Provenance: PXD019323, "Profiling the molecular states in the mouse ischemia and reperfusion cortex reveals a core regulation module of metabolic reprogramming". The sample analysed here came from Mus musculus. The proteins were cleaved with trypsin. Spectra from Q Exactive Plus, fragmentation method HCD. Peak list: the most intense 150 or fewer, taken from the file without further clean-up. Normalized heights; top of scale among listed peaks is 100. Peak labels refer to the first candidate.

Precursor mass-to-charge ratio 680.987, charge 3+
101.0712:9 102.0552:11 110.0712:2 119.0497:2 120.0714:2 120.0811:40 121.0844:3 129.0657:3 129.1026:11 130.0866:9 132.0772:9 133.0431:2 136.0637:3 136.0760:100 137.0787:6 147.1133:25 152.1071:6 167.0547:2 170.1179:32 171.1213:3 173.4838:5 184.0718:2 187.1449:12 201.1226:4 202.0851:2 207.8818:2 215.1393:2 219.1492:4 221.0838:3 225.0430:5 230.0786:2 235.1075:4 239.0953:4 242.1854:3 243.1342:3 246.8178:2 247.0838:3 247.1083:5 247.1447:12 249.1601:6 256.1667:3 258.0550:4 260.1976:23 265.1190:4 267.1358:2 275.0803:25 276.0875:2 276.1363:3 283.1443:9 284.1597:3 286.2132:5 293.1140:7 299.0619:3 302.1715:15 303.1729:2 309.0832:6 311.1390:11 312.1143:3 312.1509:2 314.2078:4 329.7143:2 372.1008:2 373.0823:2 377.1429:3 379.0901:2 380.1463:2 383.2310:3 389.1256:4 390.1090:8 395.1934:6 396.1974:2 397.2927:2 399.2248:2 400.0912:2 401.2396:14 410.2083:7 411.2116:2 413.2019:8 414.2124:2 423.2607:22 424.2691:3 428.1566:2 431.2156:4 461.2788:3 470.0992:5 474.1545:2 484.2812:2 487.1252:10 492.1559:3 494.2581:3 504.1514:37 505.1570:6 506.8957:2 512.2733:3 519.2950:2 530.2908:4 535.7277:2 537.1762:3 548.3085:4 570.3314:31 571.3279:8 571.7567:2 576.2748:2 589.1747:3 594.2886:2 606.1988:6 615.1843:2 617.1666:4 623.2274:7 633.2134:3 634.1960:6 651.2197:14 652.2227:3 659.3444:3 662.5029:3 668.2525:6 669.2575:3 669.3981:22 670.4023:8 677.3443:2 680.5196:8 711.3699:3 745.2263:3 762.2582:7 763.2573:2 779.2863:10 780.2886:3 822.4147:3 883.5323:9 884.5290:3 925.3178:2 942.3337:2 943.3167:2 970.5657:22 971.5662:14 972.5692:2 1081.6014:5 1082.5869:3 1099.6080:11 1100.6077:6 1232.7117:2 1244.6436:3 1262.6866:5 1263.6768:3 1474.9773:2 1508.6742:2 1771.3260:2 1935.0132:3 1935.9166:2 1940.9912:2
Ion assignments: y1 +K 147.11, y2 +L 260.20, y3 +Y 423.26, y4 +F 570.33, y5 +V 669.40, y6 +K(+86.04) 883.53, y7 +S 970.57, y8 +E 1099.61, b2 +NC(+57.02) 275.08, b3 +N 389.13, b4 +D 504.15, b5 +F 651.22, b6 +Q 779.29, b7 +Y 942.33, y1-18 129.10, y1-17 130.09, y2-18 242.19, y8-18 1081.60, y8-17 1082.59, b2-17 258.06, b3-17 372.10, b4-17 487.13, b5-18 633.21, b5-17 634.20, b6-17 762.26, b7-17 925.32, a2 247.08, a5 623.23, int ND-28 202.09, int VF-28 219.15, int ND 230.08, int VF 247.14, int YE-28 265.12, int FQ 276.14, int FY-28 283.14, int SK(+86.04)-18 284.16, int K(+86.04)V-28 286.21, int YE 293.11, int SK(+86.04) 302.17, int FY 311.14, int K(+86.04)V 314.21, int YES 380.15, int SK(+86.04)V-18 383.23, int C(+57.02)ND 390.11, int SK(+86.04)V 401.24, int VFY 410.21, int ESK(+86.04)-18 413.20, int ESK(+86.04) 431.22, int K(+86.04)VF 461.28, int C(+57.02)NDF 537.18, int SK(+86.04)VF 548.31, immonium Q 101.07, immonium E 102.06, immonium F 120.08, immonium C(cam) 133.04, immonium Y 136.08, immonium F+i 121.08, immonium Y+i 137.08, int SK(+86.04)+i 303.17, int VFY+i 411.21, b4+i 505.16, b5+i 652.22, y5+i 670.40, b6-17+i 763.26, b6+i 780.29, y6+i 884.53, y7+i 971.57, y7+2i 972.57, y8+i 1100.61
ID: NC(+57.02)NDFQYESK(+86.04)VFYLK
Conf.: highly likely
Runners-up: none found
Modified residues: carbamidomethylation on C2 and hydroxyisobutyrylation on K10
Formula: C93H133N21O29S
Calculated mass: 2039.9299 Da
Intensity explained: 70%
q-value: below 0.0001
Protein match: 14-3-3 protein eta (Ywhah, P68510)
Location: 111-125
Precursor neutral mass: 2039.939 Da
Order not shown by the fragments: N1-C2